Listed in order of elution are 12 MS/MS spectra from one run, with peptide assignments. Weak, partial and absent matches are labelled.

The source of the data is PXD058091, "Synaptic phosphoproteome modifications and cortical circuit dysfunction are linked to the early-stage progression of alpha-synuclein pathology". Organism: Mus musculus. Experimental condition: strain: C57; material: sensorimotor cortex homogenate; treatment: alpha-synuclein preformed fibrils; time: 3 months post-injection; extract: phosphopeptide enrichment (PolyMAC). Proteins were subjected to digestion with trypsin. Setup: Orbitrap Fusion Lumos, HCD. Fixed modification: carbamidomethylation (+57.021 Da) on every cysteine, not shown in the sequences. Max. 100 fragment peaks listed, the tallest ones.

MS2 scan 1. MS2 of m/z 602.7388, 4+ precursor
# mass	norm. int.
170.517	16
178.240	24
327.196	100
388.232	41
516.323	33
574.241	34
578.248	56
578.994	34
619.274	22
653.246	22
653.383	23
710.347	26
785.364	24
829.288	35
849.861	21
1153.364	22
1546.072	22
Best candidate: DDSHS[Phospho]AEDSEDEKDDHKNVR [doubtful] or DDSHSAEDS[Phospho]EDEKDDHKNVR [doubtful] or DDS[Phospho]HSAEDSEDEKDDHKNVR [doubtful]
Interpreted peaks, taking the likeliest candidate:
388.232,y3
516.323,y4
653.383,y5
327.196,y5^2+
849.861,y14-17^2+
829.288,b15-98^2+
578.248,p-98^4+

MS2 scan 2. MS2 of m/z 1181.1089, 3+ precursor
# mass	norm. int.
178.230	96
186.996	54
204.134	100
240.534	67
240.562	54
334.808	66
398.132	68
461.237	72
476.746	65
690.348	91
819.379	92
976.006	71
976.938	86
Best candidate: EGGGDSSASSPTEEEQEQGEMSACS[Phospho]DEGTAQEGK [doubtful] or EGGGDSSASS[Phospho]PTEEEQEQGEMSACSDEGTAQEGK [doubtful] or EGGGDSSASSPTEEEQEQGEMS[Phospho]ACSDEGTAQEGK [doubtful]
Interpreted peaks, taking the likeliest candidate:
204.134,y2
461.237,y4
690.348,y7
819.379,y8
398.132,b5-18

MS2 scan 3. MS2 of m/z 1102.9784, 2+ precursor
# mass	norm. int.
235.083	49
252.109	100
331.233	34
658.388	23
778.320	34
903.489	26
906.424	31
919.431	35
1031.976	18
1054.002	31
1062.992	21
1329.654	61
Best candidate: NHPGSDTS[Phospho]PEAEASSGGGGVALK [tentative] or NHPGS[Phospho]DTSPEAEASSGGGGVALK [doubtful]
Interpreted peaks, taking the likeliest candidate:
331.233,y3
658.388,y8
903.489,y11
1329.654,y15
252.109,b2
235.083,b2-17

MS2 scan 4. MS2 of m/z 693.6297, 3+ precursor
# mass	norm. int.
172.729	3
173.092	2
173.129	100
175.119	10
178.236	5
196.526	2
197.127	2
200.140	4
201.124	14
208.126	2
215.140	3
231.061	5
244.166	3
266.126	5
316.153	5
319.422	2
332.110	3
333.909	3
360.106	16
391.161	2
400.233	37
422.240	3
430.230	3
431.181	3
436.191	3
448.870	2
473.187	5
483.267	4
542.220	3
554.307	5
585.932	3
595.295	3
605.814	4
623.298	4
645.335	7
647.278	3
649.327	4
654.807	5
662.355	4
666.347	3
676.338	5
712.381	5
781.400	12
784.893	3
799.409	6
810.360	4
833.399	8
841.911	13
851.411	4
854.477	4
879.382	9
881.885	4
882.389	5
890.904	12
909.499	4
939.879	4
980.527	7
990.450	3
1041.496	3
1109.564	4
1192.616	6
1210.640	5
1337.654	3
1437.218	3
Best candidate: SIDDEIT[Phospho]EAKSGTAT[Phospho]PQR [tentative] or SIDDEITEAKS[Phospho]GTAT[Phospho]PQR [doubtful]
Interpreted peaks, taking the likeliest candidate:
175.119,y1
400.233,y3
810.360,y7
882.389,y15^2+
939.879,y16^2+
201.124,b2
316.153,b3
431.181,b4
483.267,y4-98
554.307,y5-98
712.381,y7-98
799.409,y8-98
879.382,y8-18
654.807,y12-98^2+
833.399,y15-98^2+
890.904,y16-98^2+
542.220,b5-18
173.129,a2
173.092,internal TA
200.140,internal AK
231.061,internal DD
360.106,internal DDE

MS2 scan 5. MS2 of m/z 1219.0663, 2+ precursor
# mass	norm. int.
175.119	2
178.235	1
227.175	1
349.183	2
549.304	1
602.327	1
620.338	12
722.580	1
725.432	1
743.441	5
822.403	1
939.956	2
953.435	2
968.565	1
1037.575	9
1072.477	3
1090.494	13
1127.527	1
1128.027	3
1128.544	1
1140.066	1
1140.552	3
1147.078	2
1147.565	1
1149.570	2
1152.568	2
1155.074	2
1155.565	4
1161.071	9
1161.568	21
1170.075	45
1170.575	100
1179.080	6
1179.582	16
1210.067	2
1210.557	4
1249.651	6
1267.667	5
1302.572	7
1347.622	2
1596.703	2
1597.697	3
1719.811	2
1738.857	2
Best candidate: ILVSSSRPQS[Phospho]PDHMSDASISSR [confident]
Interpreted peaks:
175.119,y1
349.183,y3
549.304,y5
620.338,y6
822.403,y8
953.435,y9
1090.494,y10
1302.572,y12
227.175,b2
743.441,b7
1347.622,b12
602.327,y6-18
1072.477,y10-18
1596.703,y15-98
725.432,b7-18
1037.575,b10-98
1249.651,b12-98
1719.811,b16-98
1170.075,p-98^2+
1210.067,p-18^2+
1210.557,p-17^2+
1170.575,p-98^2+ isotope
1597.697,y15-98 isotope

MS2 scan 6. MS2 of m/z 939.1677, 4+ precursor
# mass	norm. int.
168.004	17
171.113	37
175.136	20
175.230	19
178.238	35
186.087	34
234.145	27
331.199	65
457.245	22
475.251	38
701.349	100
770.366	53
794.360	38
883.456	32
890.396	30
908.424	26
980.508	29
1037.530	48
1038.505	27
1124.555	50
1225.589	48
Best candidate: GLGQM[Oxidation]TTNADTDGDSYKDKTESVTSGPLS[Phospho]PEGSPSK [fairly confident]
Interpreted peaks:
234.145,y2
331.199,y3
475.251,y5
701.349,y7
171.113,b2
890.396,b9
457.245,y5-18
770.366,y8-98
883.456,y9-98
980.508,y10-98
1037.530,y11-98
1124.555,y12-98
186.087,internal GQ

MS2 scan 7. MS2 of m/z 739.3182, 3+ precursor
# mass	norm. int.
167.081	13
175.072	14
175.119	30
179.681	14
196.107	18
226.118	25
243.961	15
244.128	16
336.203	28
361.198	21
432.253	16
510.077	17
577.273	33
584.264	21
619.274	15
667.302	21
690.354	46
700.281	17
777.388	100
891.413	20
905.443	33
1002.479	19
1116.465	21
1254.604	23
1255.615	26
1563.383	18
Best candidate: SSYSSQHGGGVS[Phospho]PQSLSEWR [leaning] or SSYSS[Phospho]QHGGGVSPQSLSEWR [doubtful] or SSYS[Phospho]SQHGGGVSPQSLSEWR [doubtful]
Interpreted peaks, taking the likeliest candidate:
175.119,y1
361.198,y2
577.273,y4
690.354,y5
777.388,y6
905.443,y7
175.072,b2
1116.465,b12-98
226.118,internal PQ

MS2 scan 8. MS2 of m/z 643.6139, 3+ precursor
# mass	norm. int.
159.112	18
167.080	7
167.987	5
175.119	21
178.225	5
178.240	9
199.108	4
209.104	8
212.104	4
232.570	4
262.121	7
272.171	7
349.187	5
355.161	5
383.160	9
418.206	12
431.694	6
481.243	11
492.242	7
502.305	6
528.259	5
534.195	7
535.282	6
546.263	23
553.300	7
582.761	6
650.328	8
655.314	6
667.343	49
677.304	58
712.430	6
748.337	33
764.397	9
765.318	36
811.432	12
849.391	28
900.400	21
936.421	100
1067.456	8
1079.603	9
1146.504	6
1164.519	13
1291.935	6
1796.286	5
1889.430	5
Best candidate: SVS[Phospho]PTVNPMSTAMQNER [tentative] or S[Phospho]VSPTVNPMSTAMQNER [doubtful] or SVSPT[Phospho]VNPMSTAMQNER [doubtful]
Interpreted peaks, taking the likeliest candidate:
175.119,y1
418.206,y3
546.263,y4
677.304,y5
748.337,y6
849.391,y7
936.421,y8
1067.456,y9
1164.519,y10
582.761,y10^2+
765.318,b7
528.259,y4-18
1146.504,y10-18
534.195,b5-18
553.300,b6-98
667.343,b7-98
764.397,b8-98
159.112,a2
199.108,internal PT
212.104,internal NP

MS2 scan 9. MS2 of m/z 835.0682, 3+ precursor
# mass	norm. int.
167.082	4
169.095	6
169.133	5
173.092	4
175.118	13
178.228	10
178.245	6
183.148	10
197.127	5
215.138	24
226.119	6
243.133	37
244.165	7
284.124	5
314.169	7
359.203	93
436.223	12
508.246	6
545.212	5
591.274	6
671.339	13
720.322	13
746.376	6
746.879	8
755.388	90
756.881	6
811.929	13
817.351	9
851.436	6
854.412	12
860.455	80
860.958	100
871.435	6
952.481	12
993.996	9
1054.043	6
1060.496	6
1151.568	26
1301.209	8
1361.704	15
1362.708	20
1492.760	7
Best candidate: LEASTS[Phospho]DPLPAGGGSVLPGSRDPSR [leaning] or LEAS[Phospho]TSDPLPAGGGSVLPGSRDPSR [doubtful]
Interpreted peaks, taking the likeliest candidate:
175.118,y1
359.203,y3
871.435,y8
436.223,y8^2+
671.339,y14^2+
755.388,y16^2+
811.929,y17^2+
860.455,y18^2+
243.133,b2
314.169,b3
854.412,y8-17
746.376,y16-18^2+
746.879,y16-17^2+
952.481,y20-98^2+
215.138,a2
169.095,internal PA
226.119,internal PAG
860.958,y18^2+ isotope

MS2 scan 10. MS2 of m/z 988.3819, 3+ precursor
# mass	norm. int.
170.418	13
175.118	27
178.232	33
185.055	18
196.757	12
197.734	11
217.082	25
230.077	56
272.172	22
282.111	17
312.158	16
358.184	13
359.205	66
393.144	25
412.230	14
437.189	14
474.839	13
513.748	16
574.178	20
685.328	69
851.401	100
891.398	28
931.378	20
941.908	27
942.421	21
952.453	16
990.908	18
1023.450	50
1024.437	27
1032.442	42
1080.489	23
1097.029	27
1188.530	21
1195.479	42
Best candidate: DNYDTIYT[Phospho]GCDMDRLTPS[Phospho]PNDSPR [doubtful] or DNYDT[Phospho]IYTGCDMDRLTPS[Phospho]PNDSPR [doubtful] or DNYDTIYTGCDMDRLT[Phospho]PS[Phospho]PNDSPR [doubtful]
Interpreted peaks, taking the likeliest candidate:
175.118,y1
272.172,y2
359.205,y3
685.328,y6
230.077,b2
393.144,b3
851.401,y8-98
952.453,y9-98
990.908,y17-98^2+
217.082,internal DT

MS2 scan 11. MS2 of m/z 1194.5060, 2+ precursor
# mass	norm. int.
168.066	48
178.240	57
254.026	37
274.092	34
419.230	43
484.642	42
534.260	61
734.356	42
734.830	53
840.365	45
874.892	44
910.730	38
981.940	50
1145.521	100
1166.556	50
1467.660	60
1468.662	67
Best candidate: [Acetyl]-AVDTLS[Phospho]PDWDFDRVDDGSQK [fairly confident]
Interpreted peaks:
419.230,y4
534.260,y5
1166.556,y10
1467.660,y12
840.365,y14^2+
874.892,y15-98^2+
981.940,y17-98^2+
1145.521,p-98^2+
1468.662,y12 isotope

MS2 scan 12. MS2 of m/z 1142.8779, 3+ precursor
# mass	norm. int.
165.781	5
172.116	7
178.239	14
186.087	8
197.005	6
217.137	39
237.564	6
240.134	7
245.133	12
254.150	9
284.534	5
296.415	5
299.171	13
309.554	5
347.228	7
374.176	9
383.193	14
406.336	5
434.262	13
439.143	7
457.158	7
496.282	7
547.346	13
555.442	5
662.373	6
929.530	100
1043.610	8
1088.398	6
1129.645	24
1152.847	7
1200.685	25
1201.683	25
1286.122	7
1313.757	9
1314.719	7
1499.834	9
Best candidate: MIEEDTEEEEDKAS[Phospho]VLGQLASLPGLDLSSLK [tentative] or MIEEDT[Phospho]EEEEDKASVLGQLASLPGLDLSSLK [doubtful]
Interpreted peaks, taking the likeliest candidate:
347.228,y3
434.262,y4
547.346,y5
662.373,y6
929.530,y9
1129.645,y11
1200.685,y12
1313.757,y13
245.133,b2
374.176,b3
1088.398,b9-18
217.137,a2
186.087,internal GQ
299.171,internal LGQ
383.193,internal PGLD
1201.683,y12 isotope